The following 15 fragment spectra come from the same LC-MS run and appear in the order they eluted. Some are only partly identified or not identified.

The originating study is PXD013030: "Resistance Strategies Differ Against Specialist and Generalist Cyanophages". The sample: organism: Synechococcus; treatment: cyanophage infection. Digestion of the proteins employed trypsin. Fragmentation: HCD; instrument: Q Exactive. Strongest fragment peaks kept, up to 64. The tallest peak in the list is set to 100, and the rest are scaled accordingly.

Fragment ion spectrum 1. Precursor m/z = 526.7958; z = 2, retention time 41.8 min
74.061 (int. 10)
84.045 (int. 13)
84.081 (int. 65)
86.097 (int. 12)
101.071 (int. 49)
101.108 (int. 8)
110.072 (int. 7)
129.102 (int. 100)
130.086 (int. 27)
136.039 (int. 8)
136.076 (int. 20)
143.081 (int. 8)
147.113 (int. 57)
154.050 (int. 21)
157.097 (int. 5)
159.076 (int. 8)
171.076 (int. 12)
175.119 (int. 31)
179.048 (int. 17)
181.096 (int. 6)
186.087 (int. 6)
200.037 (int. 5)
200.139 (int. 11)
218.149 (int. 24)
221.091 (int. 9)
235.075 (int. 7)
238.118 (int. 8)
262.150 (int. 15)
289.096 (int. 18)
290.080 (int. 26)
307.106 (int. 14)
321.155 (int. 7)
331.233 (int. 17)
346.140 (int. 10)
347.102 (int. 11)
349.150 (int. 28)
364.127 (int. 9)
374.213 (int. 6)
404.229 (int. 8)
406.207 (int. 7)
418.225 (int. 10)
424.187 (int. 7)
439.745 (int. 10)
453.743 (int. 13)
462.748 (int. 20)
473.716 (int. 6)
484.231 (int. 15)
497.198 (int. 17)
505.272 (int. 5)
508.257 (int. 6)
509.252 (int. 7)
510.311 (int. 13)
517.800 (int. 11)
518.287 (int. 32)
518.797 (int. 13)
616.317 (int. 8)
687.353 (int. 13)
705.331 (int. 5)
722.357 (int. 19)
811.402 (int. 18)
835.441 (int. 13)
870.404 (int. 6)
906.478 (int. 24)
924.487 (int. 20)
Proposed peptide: KLGH(+57.02)NDLAK
Confidence in the match: 0.55
Could also be: KLGHND(+57.02)LAK, 0.15; none of these, 0.30
The peaks do not settle the modification site.
What each peak is (top candidate):
129.10: y1-H2O
84.08: immonium K-NH3
147.11: y1
518.29: precursor-NH3++
130.09: y1-NH3
906.48: b8
218.15: y2
462.75: y8++
924.49: y8
722.36: b6
811.40: y7
331.23: y3
835.44: b7
453.74: b8++
86.10: immonium L/I
200.14: y2-H2O
418.23: b7++
101.11: a1
110.07: immonium H
406.21: y7++
705.33: b6-NH3

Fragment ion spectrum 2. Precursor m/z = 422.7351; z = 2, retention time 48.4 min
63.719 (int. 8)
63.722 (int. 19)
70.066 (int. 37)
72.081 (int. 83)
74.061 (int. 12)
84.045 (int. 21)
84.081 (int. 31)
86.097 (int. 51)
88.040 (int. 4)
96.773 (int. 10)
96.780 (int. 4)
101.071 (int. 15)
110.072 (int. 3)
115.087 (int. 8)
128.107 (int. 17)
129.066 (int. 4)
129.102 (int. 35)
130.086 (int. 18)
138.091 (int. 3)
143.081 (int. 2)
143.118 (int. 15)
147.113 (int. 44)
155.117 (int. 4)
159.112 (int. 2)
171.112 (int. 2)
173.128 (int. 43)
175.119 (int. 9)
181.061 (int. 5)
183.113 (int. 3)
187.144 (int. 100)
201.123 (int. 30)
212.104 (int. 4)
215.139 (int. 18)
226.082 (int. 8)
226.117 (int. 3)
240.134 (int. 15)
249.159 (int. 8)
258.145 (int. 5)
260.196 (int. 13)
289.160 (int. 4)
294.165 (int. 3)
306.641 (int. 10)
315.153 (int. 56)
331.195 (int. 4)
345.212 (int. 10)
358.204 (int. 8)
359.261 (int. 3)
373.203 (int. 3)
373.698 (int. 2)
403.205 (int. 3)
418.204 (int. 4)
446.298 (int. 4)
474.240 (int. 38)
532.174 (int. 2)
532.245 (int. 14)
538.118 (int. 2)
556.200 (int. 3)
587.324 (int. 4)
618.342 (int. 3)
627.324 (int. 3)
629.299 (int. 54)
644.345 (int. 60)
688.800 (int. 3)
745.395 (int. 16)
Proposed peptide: VTGIANNR
Confidence in the match: 0.99
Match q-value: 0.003
Cleavage: one end was not made by the enzyme
Order not shown by the fragments: none
What each peak is:
72.08: immonium V
644.35: y6
86.10: immonium L/I
173.13: a2
474.24: y4
201.12: b2
745.40: y7
240.13: b3-H2O
74.06: immonium T
175.12: y1
258.15: b3
289.16: y2
587.32: y5
403.21: y3
294.17: y5++
373.20: y7++
627.32: y6-NH3
183.11: b2-H2O

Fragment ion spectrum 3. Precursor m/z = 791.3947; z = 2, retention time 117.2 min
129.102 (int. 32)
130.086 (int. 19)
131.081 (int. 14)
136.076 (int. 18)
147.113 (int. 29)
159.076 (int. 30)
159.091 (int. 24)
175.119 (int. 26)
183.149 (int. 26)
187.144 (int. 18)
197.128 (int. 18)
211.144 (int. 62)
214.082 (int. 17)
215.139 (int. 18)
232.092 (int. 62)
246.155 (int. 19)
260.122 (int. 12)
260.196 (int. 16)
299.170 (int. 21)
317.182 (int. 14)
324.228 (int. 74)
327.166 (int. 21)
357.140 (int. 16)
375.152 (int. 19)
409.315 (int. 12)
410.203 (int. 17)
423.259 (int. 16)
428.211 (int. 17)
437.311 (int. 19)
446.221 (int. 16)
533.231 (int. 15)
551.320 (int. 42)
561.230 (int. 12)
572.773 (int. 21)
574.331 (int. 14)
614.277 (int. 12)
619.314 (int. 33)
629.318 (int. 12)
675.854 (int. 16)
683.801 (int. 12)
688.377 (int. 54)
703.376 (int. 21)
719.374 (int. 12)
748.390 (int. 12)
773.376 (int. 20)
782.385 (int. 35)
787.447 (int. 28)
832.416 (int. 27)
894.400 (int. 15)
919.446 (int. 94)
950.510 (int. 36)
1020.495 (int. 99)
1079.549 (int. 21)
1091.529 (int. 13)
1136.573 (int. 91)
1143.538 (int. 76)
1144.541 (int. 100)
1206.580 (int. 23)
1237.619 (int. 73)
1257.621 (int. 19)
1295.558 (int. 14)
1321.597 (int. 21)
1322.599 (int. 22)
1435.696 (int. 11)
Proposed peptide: SGSLTGEYVHGAYLK
Confidence in the match: 0.99
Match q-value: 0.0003
Cleavage: one end was not made by the enzyme
Order not shown by the fragments: S1-G2, G11-A12
What each peak is:
1136.57: y10
1237.62: y11
232.09: b3
688.38: y6
551.32: y5
950.51: y8
782.39: precursor-H2O++
619.31: y11++
129.10: y1-H2O
147.11: y1
787.45: y7
1322.60: b13
1079.55: y9
327.17: b4-H2O
130.09: y1-NH3
136.08: immonium Y
428.21: b5-H2O
214.08: b3-H2O
423.26: y3
446.22: b5
260.20: y2
675.85: y12++
614.28: b7-H2O
719.37: y13++
1435.70: b14

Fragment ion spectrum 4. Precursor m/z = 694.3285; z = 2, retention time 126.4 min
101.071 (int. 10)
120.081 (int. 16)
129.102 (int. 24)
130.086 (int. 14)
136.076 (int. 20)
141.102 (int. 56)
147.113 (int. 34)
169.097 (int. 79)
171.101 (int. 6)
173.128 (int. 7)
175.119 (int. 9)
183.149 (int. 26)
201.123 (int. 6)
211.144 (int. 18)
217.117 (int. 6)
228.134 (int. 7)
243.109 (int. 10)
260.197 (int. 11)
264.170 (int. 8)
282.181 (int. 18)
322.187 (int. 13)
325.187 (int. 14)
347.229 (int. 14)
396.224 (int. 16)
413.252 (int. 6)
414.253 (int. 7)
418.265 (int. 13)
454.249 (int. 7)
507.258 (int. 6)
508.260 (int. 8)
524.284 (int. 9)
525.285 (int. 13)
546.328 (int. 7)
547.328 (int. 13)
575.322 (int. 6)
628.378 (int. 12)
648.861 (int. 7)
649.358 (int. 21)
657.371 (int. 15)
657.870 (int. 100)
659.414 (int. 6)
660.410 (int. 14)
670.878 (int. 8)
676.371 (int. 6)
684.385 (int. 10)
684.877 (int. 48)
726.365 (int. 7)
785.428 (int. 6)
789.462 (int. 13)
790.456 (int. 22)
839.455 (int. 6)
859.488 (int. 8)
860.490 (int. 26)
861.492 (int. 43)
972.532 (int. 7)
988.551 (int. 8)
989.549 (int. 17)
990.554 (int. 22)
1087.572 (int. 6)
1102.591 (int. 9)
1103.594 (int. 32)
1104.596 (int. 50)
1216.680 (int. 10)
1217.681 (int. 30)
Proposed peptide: no confident match

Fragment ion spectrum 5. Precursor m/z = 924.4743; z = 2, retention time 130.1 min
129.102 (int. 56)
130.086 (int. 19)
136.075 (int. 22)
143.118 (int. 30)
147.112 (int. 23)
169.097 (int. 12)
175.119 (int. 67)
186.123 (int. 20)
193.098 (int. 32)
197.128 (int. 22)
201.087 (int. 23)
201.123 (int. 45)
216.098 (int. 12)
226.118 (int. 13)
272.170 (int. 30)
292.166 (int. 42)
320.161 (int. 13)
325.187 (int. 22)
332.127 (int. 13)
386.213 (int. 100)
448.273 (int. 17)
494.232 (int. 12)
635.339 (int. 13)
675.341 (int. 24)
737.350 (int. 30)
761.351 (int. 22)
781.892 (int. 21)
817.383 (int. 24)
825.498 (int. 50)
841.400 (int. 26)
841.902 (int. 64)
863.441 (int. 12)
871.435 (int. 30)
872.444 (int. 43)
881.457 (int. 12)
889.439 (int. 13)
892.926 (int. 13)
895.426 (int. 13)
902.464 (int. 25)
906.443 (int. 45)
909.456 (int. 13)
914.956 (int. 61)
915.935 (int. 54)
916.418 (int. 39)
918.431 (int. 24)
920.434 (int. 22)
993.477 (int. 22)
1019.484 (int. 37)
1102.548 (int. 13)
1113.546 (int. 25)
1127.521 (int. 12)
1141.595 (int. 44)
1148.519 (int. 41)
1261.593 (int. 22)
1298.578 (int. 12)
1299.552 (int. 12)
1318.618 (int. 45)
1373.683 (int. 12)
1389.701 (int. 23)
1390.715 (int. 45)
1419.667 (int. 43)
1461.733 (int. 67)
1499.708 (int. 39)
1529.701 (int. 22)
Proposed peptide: LREAGLSSIQSGFDNPR with an M+1 precursor
Confidence in the match: 0.60
Could also be: none of these, 0.40
What each peak is:
386.21: y3
1461.73: b14
175.12: y1
914.96: precursor-H2O++
272.17: y2
920.43: y8
1102.55: y10-H2O

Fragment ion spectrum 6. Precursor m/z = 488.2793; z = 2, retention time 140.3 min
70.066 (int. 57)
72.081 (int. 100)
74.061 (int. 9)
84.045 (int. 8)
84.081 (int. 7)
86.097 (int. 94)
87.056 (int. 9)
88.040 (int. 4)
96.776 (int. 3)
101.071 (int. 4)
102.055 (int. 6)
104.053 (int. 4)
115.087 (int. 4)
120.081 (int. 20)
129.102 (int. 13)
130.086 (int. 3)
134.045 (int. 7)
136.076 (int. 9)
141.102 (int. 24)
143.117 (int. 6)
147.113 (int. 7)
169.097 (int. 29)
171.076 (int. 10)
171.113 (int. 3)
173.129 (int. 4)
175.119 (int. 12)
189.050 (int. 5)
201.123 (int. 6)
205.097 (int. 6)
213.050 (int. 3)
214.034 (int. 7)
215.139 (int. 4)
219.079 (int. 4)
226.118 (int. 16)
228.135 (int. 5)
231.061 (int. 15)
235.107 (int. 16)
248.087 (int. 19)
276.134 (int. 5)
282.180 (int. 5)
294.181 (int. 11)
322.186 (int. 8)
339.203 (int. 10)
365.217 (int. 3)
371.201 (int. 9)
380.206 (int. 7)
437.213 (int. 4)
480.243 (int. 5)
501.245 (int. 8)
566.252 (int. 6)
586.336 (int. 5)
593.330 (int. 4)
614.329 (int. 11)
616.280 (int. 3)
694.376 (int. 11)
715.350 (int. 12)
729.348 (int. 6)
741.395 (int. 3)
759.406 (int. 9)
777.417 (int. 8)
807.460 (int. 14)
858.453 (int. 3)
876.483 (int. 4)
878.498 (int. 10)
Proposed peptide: PALTIGEFK
Confidence in the match: 0.99
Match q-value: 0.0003
Order not shown by the fragments: G6-E7
What each peak is:
86.10: immonium L/I
70.07: immonium P
169.10: b2
141.10: a2
120.08: immonium F
807.46: y7
129.10: y1-H2O
294.18: y2
694.38: y6
878.50: y8
74.06: immonium T
84.05: immonium E-H2O
84.08: immonium K-NH3
147.11: y1
102.06: immonium E
480.24: y4
282.18: b3
593.33: y5
130.09: y1-NH3
365.22: b4-H2O

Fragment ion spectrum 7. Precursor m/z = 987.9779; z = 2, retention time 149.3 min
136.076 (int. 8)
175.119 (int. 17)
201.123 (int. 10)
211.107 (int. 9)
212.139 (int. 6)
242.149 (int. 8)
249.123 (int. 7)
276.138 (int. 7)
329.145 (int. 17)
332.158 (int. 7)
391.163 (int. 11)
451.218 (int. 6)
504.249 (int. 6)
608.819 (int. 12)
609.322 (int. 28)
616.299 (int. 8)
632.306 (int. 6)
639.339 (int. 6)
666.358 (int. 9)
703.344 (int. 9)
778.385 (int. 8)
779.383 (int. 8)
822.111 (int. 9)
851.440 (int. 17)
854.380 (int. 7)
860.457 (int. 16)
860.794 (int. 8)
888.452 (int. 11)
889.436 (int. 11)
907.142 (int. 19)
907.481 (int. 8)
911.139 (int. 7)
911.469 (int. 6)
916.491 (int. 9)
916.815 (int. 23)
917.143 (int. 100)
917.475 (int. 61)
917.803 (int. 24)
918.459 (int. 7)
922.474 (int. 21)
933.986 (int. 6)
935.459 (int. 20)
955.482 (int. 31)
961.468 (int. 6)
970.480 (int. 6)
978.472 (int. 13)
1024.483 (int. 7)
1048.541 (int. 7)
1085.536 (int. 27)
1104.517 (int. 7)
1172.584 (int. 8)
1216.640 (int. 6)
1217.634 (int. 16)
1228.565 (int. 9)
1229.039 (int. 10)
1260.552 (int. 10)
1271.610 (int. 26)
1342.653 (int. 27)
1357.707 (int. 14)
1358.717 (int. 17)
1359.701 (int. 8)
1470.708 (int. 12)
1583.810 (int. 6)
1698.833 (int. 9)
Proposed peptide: M(+15.99)KDLQAWYAGQGYSLAR with an M+1 precursor
Confidence in the match: 0.99
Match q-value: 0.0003
Order not shown by the fragments: M1-K2, G10-Q11, G12-A16
What each peak is:
955.48: precursor-CH4SO++
1085.54: y10
1342.65: y12
1271.61: y11
922.47: y9
851.44: y8
175.12: y1
978.47: precursor-H2O++
1470.71: y13
391.16: b3
666.36: y6
1698.83: y15
703.34: b6
136.08: immonium Y
276.14: b2
1583.81: y14
504.25: b4
212.14: b2-CH4SO
632.31: b5

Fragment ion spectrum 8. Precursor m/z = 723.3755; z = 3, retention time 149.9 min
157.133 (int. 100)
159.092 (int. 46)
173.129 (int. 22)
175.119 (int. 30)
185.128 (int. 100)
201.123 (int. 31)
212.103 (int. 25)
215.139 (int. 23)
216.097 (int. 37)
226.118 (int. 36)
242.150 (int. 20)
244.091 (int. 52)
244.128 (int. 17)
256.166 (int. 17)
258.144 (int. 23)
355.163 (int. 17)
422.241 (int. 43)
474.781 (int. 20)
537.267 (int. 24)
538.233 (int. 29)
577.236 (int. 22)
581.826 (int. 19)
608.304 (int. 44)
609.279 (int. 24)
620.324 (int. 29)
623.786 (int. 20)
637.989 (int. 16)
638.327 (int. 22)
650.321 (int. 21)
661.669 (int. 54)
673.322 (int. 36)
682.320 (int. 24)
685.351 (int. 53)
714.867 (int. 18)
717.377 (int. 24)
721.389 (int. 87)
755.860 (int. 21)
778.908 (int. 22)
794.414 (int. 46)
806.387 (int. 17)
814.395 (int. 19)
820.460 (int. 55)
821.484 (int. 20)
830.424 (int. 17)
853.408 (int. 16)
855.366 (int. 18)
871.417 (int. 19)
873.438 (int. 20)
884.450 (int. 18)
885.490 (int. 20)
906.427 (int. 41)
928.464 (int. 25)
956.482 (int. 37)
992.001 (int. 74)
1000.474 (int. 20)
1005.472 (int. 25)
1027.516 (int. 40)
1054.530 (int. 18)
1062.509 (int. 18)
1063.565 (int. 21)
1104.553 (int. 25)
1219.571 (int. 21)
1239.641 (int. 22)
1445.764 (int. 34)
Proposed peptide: IAAGSGHQPADVDKVLADFQK with an M+1 precursor
Confidence in the match: 0.99
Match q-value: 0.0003
Order not shown by the fragments: G4-S5, G6-Q8, P9-D11, F19-K21
What each peak is:
185.13: b2
157.13: a2
721.39: y6
992.00: y19++
820.46: y7
661.67: y19+++
685.35: y20+++
608.30: y5
422.24: y3
1027.52: y20++
216.10: int(AGS)
956.48: y18++
226.12: int(QP)
1445.76: y13
1104.55: b12
1005.47: b11
537.27: y4
258.14: y2-NH3
638.33: y18+++ iso1
778.91: y14-NH3++
1219.57: b13
873.44: b18++
474.78: y8++
581.83: y10++
884.45: y16++
714.87: b15-H2O++
244.13: int(DK)
256.17: b3
637.99: y18+++

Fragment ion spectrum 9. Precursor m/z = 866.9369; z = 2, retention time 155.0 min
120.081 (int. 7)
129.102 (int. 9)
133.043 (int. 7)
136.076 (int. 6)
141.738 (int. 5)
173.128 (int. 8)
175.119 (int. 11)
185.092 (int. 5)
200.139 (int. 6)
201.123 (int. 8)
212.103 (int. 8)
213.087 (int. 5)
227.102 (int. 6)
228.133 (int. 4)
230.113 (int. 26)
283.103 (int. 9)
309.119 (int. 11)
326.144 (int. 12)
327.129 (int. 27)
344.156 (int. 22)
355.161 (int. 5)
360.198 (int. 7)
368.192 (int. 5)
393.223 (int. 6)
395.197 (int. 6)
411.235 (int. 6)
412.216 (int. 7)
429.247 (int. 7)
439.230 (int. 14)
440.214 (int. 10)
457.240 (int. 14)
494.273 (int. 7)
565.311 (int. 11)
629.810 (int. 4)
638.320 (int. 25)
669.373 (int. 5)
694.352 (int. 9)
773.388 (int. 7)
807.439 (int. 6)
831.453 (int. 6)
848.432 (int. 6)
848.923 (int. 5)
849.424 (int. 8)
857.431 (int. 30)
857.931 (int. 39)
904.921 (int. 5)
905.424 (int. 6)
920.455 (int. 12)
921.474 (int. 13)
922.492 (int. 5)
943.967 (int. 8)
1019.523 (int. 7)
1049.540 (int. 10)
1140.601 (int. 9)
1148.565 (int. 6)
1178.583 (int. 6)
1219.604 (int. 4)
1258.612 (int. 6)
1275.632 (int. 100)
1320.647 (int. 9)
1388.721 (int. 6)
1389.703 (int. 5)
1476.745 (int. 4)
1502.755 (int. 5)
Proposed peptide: QQGVTAEVFGGALDGQR
Confidence in the match: 0.95
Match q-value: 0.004
Cleavage: one end was not made by the enzyme
Order not shown by the fragments: G3-V4, G10-D14, G15-Q16
What each peak is:
857.93: precursor-H2O++
920.46: y9
175.12: y1
1320.65: y13
120.08: immonium F
773.39: y8
360.20: y3
1019.52: y10
1148.57: y11
1219.60: y12
1476.75: y15

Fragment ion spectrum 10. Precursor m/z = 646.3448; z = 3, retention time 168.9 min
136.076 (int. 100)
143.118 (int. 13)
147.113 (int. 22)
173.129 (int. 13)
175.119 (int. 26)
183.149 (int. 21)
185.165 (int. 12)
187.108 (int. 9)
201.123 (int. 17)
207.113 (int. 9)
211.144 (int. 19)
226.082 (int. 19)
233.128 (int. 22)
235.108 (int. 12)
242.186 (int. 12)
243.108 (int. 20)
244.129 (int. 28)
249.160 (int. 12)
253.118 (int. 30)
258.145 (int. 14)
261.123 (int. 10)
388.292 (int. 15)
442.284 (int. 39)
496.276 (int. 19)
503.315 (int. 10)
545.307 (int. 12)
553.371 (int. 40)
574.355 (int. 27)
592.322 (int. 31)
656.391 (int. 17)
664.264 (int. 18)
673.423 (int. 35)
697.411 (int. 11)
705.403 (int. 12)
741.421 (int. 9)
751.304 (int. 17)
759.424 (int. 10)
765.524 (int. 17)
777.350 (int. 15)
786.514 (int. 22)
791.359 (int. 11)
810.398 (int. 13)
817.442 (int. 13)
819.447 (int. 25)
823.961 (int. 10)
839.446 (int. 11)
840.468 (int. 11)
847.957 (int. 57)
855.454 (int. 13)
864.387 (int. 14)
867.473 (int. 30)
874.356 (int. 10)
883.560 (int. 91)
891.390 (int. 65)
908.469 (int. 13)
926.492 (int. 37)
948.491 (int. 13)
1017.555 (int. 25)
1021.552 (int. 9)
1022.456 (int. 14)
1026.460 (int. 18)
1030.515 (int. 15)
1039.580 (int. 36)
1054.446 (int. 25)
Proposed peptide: NQGGLGDINYPLVADLKK with a sodium ion in place of a proton (+21.982 Da); the site is not settled
Confidence in the match: 0.90
What each peak is:
136.08: immonium Y
883.56: y8
891.39: b9
847.96: y16++
442.28: y8++
673.42: y6
574.36: y5
819.45: y15++
1054.45: b10
147.11: y1
786.51: y7
233.13: int(YP-CO)
183.15: int(PL-CO)
243.11: b2
226.08: b2-NH3
211.14: int(PL)
496.28: int(PLVAD)
1026.46: a10
664.26: b7
656.39: y6-NH3
777.35: b8
388.29: y3
242.19: int(LK)
839.45: y16-NH3++
503.32: y4
261.12: int(YP)

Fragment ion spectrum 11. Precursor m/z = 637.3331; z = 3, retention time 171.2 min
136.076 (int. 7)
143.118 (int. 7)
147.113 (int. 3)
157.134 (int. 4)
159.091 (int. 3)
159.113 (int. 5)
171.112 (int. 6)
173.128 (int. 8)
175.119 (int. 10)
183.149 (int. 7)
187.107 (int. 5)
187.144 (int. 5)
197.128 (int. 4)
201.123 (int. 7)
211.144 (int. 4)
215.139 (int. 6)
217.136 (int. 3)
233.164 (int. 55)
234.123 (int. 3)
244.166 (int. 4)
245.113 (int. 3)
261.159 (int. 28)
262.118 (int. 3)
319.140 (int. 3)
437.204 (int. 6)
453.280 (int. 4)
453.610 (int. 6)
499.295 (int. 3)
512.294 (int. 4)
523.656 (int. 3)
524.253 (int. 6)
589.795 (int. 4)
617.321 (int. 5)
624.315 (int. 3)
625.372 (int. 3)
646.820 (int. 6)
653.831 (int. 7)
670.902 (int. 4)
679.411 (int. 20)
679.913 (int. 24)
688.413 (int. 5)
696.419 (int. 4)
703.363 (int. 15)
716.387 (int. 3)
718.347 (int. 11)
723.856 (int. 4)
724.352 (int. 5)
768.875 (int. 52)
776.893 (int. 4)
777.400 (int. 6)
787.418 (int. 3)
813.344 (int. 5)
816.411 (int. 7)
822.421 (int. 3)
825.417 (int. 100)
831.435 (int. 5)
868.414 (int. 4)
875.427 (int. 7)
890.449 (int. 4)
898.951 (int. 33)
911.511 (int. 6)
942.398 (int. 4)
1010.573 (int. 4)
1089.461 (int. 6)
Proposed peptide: QN(+0.98)QIDEGLVSQALSLHR with an M+1 precursor
Confidence in the match: 0.45
Could also be: none of these, 0.55
What each peak is:
175.12: y1
911.51: y8
512.29: y4
696.42: y6
1010.57: y9
625.37: y5

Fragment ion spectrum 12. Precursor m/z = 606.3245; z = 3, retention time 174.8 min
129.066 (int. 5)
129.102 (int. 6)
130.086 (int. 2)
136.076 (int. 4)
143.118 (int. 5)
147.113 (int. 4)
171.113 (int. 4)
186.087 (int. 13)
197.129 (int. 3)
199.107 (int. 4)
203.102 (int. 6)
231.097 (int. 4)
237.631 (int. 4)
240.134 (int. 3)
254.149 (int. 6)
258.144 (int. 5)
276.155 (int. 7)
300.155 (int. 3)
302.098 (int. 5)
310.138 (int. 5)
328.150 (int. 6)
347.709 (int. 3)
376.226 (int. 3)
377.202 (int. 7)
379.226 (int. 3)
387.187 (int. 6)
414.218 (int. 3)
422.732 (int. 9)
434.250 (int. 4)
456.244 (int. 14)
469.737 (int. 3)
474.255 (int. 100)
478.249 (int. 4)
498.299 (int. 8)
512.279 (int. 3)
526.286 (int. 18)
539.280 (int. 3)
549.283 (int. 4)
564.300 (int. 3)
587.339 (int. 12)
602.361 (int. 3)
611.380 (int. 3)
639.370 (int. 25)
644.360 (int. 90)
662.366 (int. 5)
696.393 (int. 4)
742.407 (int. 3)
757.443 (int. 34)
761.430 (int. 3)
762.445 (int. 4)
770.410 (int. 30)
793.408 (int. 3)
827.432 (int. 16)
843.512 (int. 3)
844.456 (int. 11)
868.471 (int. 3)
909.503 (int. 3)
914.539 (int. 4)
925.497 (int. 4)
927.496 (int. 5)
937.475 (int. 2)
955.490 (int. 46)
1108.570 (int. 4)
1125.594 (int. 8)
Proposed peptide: SLGTPIEAVAQSVREMK with an M+1 precursor
Confidence in the match: 0.25
Could also be: none of these, 0.75
What each peak is:
644.36: y5-H2O
456.24: b5
129.10: y1-H2O
258.14: b3
662.37: y5
147.11: y1
240.13: b3-H2O
868.47: b9
300.16: int(EAV)
130.09: y1-NH3

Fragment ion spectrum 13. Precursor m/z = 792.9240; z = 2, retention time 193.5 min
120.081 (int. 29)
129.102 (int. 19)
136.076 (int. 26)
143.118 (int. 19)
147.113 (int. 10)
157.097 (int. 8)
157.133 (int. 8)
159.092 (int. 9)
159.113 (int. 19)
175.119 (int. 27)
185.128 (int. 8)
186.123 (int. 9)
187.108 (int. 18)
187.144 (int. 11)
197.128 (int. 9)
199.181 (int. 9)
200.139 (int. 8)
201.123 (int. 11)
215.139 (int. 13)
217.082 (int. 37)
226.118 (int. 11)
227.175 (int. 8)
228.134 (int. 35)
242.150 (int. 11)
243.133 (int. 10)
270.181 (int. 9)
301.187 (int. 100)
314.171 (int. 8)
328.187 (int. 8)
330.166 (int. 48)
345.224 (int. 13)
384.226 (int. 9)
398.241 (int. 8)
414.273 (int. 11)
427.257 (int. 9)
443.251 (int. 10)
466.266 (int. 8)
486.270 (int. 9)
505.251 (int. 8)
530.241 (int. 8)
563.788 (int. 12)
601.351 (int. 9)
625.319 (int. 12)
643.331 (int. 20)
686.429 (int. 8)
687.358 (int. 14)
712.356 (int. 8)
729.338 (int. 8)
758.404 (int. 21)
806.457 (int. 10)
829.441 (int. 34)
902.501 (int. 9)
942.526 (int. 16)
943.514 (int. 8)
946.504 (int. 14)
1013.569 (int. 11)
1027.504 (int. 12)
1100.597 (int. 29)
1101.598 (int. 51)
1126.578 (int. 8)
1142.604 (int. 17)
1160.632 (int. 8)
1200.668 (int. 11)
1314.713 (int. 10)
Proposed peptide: unknown

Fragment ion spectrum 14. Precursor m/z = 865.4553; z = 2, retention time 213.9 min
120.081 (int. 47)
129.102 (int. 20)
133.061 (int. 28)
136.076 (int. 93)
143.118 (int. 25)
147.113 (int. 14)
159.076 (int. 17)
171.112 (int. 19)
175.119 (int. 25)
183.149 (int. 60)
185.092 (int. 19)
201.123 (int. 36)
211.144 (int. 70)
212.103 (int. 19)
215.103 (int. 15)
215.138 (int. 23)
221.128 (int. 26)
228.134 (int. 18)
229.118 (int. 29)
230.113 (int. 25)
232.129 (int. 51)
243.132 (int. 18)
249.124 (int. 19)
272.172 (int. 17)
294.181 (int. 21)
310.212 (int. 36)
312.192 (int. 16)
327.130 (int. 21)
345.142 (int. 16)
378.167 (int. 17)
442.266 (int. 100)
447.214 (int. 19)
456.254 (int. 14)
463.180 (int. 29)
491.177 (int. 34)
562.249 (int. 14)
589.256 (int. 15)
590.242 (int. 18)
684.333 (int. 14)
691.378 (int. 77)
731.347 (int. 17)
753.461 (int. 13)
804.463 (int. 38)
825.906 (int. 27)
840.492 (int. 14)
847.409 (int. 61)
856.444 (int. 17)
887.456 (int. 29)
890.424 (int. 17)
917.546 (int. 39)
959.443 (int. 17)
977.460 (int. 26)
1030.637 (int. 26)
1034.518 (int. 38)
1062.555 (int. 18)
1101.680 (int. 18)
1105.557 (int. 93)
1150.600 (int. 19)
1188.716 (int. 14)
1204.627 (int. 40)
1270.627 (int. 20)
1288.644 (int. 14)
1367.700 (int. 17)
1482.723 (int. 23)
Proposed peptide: VADGLTDAFSPLTPIVN
Confidence in the match: 0.90
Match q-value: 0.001
Cleavage: one end was not made by the enzyme
Order not shown by the fragments: V1-A2, D3-L5, T6-F9, P11-T13, P14-I15
What each peak is:
442.27: y4
232.13: y2
120.08: immonium F
310.21: int(PIV)
133.06: y1
977.46: b10
143.12: a2
294.18: int(PLT-H2O)
1270.63: b13-H2O
171.11: b2
1367.70: b14-H2O
856.44: precursor-H2O++
890.42: b9
959.44: b10-H2O
312.19: int(PLT)
215.10: y2-NH3
456.25: b5
1288.64: b13
840.49: y8
753.46: y7

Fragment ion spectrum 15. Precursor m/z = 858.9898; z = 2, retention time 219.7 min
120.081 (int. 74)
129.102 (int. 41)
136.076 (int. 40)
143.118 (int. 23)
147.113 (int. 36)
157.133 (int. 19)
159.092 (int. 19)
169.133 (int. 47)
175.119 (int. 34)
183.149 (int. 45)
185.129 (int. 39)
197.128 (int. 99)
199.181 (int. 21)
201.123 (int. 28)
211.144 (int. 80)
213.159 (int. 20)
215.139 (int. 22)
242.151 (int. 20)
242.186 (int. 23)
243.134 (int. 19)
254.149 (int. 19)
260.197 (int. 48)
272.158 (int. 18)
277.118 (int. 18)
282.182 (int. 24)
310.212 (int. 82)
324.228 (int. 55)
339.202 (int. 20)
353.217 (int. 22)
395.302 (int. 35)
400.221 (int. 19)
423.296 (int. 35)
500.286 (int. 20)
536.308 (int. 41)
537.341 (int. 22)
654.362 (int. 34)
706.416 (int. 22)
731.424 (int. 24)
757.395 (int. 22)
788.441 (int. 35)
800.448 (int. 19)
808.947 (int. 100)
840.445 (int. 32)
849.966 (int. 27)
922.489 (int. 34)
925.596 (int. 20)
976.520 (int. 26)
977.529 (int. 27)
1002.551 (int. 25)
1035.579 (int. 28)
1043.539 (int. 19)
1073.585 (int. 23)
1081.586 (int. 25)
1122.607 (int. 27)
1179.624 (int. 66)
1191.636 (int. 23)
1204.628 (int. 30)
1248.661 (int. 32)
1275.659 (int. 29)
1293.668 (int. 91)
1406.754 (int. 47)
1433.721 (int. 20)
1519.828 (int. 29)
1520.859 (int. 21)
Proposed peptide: VPLLNGSLTDAVFELK with an M+1 precursor
Confidence in the match: 0.90
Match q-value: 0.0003
Order not shown by the fragments: T9-D10, F13-E14
What each peak is:
808.95: y15++
197.13: b2
1293.67: y12
310.21: b3
211.14: int(PL)
120.08: immonium F
1179.62: y11
324.23: int(PLL)
260.20: y2
1406.75: y13
169.13: a2
183.15: int(PL-CO)
129.10: y1-H2O
536.31: y4
147.11: y1
423.30: b4
395.30: a4
922.49: y8
1519.83: y14
1275.66: y12-H2O
1035.58: y9
201.12: int(SL)
849.97: precursor-NH3++
1122.61: y10
1081.59: b11
242.19: y2-H2O
537.34: b5
706.42: y6
215.14: int(LT)
243.13: int(EL)
277.12: int(FE)